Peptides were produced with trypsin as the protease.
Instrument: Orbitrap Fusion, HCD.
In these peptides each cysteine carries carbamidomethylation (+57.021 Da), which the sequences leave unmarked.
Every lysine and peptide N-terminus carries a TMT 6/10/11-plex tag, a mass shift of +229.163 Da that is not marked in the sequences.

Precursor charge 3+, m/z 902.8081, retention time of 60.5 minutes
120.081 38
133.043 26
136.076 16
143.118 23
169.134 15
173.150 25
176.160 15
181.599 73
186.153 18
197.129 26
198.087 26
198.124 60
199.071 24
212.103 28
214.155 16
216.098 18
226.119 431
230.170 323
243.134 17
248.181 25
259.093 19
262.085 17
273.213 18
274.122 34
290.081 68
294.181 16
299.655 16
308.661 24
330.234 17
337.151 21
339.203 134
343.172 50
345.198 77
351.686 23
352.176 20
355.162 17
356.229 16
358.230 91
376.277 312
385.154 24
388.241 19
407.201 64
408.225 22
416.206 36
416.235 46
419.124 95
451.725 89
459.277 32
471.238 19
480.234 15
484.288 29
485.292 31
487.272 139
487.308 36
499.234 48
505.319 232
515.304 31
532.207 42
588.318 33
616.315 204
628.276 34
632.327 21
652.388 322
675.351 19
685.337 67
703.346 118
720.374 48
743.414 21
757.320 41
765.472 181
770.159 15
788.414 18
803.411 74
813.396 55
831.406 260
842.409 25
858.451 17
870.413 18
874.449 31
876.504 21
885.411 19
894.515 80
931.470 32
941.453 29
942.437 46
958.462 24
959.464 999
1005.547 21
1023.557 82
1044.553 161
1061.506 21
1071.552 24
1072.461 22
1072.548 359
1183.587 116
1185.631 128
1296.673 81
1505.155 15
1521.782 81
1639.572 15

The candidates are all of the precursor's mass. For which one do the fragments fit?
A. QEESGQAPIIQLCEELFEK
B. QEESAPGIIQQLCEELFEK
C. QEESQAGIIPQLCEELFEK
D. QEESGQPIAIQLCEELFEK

C

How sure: 0.99
Matched peaks:
376.277	y1
505.319	y2
652.388	y3
765.472	y4
894.515	y5
1023.557	y6
1183.587	y7
1296.673	y8
1521.782	y10
358.230	b1
487.272	b2
616.315	b3
703.346	b4
831.406	b5
959.464	b7
1072.548	b8
1185.631	b9
487.308	y2-H2O
876.504	y5-H2O
1005.547	y6-H2O
685.337	b4-H2O
813.396	b5-H2O
885.411	b6-NH3
941.453	b7-H2O
942.437	b7-NH3
330.234	a1
459.277	a2
588.318	a3
675.351	a4
803.411	a5
931.470	a7
1044.553	a8
198.087	internal SQ-H2O
198.124	internal PQ-CO
216.098	internal SQ
226.119	internal PQ
243.134	internal EL
259.093	internal EE
262.085	internal CE-CO
274.122	internal LC
290.081	internal CE
339.203	internal IPQ
419.124	internal CEE
499.234	internal PQLC
532.207	internal LCEE
628.276	internal PQLCE
757.320	internal PQLCEE
120.081	imm F
133.043	imm C(cam)
230.170	intact tag